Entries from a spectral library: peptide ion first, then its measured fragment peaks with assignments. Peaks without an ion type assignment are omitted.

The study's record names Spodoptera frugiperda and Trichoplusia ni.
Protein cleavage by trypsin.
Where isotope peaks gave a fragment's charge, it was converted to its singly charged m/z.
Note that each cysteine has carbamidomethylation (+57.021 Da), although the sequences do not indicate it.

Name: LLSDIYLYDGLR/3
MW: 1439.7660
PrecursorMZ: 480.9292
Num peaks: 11
136.076 100 imm(Y)
175.119 9 y1
249.163 9 int IY-28
277.156 11 int IY
316.150 8 int LSD
345.223 68 y3
429.231 11 b4
460.254 34 y4
623.318 91 y5
736.401 32 y6
899.476 12 y7
Probability: 99%